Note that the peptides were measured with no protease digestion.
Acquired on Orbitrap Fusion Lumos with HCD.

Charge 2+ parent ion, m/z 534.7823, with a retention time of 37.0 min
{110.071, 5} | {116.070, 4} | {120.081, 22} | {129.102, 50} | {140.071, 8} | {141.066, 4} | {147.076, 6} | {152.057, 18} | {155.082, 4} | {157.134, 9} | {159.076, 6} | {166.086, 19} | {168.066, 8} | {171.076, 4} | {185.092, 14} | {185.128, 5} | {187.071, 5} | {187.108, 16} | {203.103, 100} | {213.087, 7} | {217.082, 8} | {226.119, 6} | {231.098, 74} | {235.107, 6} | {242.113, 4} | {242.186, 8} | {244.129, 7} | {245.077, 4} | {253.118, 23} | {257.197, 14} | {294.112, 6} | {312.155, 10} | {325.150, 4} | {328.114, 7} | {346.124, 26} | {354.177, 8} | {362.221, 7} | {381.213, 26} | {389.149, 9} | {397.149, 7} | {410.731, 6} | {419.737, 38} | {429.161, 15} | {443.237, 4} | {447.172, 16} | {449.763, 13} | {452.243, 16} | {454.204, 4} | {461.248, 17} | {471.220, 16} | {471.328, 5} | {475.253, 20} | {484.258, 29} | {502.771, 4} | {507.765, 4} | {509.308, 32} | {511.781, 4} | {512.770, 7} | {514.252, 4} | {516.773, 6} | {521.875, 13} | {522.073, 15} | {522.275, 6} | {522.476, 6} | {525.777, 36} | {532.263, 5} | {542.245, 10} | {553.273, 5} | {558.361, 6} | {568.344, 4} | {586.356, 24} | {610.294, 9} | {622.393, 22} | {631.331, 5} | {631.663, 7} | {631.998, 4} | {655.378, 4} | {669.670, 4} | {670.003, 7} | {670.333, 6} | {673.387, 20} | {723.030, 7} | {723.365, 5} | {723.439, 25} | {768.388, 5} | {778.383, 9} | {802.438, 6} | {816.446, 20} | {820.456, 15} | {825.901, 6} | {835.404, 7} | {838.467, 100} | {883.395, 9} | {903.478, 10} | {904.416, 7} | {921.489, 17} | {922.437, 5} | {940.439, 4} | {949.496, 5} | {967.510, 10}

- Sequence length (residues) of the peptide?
  A total of 9 residues.

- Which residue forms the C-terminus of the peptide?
  Phenylalanine, symbol F.

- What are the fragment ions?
  m/z 166.086: y1+
m/z 253.118: y2+
m/z 381.213: y3+
m/z 509.308: y4+
m/z 622.393: y5+
m/z 723.439: y6+
m/z 362.221: y6++
m/z 838.467: y7+
m/z 419.737: y7++
m/z 967.510: y8+
m/z 484.258: y8++
m/z 231.098: b2+
m/z 346.124: b3+
m/z 447.172: b4+
m/z 816.446: b7+
m/z 903.478: b8+
m/z 452.243: b8++
m/z 235.107: y2-H2O+
m/z 820.456: y7-H2O+
m/z 410.731: y7-H2O++
m/z 949.496: y8-H2O+
m/z 475.253: y8-H2O++
m/z 213.087: b2-H2O+
m/z 328.114: b3-H2O+
m/z 429.161: b4-H2O+
m/z 542.245: b5-H2O+
m/z 443.237: b8-H2O++
m/z 203.103: a2+
m/z 525.777: precursor-H2O++
m/z 217.082: int(DT)
m/z 242.186: int(IK)
m/z 245.077: int(ED)
m/z 257.197: int(KK)
m/z 471.328: int(TIKK)
m/z 120.081: imm F

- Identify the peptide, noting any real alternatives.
  1. TEDTIKKSF [very strong]